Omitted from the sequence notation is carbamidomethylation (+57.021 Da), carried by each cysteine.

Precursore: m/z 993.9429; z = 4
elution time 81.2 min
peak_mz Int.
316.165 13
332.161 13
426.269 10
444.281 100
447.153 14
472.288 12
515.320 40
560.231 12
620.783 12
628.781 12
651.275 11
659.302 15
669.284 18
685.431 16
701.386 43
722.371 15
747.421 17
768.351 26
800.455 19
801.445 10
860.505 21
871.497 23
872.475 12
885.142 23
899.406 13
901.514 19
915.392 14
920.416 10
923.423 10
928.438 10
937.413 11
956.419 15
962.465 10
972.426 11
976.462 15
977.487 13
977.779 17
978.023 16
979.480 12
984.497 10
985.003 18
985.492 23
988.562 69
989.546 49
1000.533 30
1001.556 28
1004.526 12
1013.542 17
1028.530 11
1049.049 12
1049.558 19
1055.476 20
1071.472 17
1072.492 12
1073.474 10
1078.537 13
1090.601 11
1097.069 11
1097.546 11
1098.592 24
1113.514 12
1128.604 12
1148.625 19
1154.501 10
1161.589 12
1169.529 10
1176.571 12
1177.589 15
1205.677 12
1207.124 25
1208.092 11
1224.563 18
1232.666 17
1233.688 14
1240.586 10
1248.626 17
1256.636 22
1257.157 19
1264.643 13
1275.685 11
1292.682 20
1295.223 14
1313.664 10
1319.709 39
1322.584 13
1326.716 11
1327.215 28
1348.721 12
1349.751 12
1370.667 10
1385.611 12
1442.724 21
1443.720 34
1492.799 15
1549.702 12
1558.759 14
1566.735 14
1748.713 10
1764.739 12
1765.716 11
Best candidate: DDSHTIVM(ox)GVNAETYDPSMDLVSCASCTTNGLAPTVK (0.70) or DDSHTIVMGVNAETYDPSM(ox)DLVSCASCTTNGLAPTVK (0.20)
The fragments leave the site open.
Observed mass: 3971.742 Da
Marked peaks for the first candidate: 426.269: y4-H2O+ | 444.281: y4+ | 515.320: y5+ | 628.781: b12++ | 651.275: b6-H2O+ | 669.284: b6+ | 685.431: y7+ | 768.351: b7+ | 915.392: b8+ | 972.426: b9+ | 1001.556: y10+ | 1071.472: b10+ | 1154.501: b21++ | 1161.589: y11+ | 1248.626: y12+ | 1385.611: b13+ | 1549.702: y15-NH3+ | 1566.735: y15+ | 1764.739: b16+
Likely interfering peptide: VRNLTYLQPFSPM(ox)LVVAHTNDVALFKEGLPASDAIK/4 at m/z 993.53, with 701.386: y7+ | 860.505: b7+ | 988.562: b8+ | 1000.533: y10+ | 1319.709: b11+

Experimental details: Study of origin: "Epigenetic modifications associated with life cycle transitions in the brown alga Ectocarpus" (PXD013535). Sampled organism(s): Ectocarpus siliculosus. Recorded for this sample: strain: Ec32; material: histones from isolated nuclei; extract: acid-extracted histones, SDS-PAGE gel band, protease digest. The peptides result from digestion with trypsin. How were the spectra acquired? On Q Exactive HF-X, using HCD.